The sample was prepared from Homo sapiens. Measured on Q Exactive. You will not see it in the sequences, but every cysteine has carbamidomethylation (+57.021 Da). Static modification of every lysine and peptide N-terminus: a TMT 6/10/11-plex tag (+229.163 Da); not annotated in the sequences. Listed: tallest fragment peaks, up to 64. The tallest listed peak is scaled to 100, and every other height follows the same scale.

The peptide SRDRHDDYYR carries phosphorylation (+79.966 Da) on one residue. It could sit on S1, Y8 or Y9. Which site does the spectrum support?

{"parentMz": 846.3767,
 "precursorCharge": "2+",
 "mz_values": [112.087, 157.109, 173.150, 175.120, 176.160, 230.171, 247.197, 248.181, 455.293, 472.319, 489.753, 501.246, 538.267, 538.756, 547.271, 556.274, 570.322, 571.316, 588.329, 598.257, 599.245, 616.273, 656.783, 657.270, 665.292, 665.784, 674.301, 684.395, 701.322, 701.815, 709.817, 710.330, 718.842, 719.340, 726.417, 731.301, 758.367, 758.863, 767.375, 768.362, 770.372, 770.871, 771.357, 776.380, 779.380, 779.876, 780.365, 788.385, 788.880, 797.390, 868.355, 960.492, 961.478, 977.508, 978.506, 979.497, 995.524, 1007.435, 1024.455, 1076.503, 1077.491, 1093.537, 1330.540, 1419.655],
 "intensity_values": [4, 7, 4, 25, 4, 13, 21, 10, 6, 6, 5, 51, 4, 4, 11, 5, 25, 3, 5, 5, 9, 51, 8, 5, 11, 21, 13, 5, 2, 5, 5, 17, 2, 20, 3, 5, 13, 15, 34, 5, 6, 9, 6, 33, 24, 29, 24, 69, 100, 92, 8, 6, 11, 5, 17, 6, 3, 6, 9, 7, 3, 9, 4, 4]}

Placement on S1 fits y3 at 501.246, y4 at 616.273 and b5 at 961.478; placement on Y8 does not. S1 fits y3 at 501.246, y4 at 616.273 and b5 at 961.478; the alternative, Y9, fails to. S1 is the modified position, so the peptide reads S[+79.9663]RDRHDDYYR.

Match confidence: very strong
Assigned peaks: 175.12 is y1, 501.25 is y3, 616.27 is y4, 731.30 is y5, 868.36 is y6, 1024.46 is y7, 961.48 is b5, 1076.50 is b6, 538.76 is b6 2+, 157.11 is y1-H2O, 598.26 is y4-H2O, 599.25 is y4-NH3, 1007.44 is y7-NH3, 455.29 is b2-H3PO4, 570.32 is b3-H3PO4, 726.42 is b4-H3PO4, 978.51 is b6-H3PO4, 489.75 is b6-H3PO4 2+, 1093.54 is b7-H3PO4, 547.27 is b7-H3PO4 2+, 1419.66 is b9-H3PO4, 710.33 is b9-H3PO4 2+, 797.39 is p-H3PO4 2+, 112.09 is imm R-NH3, 230.17 is cleaved tag, 571.32 is b3-H3PO4 M+1, 979.50 is b6-H3PO4 M+1, 1077.49 is b6 M+1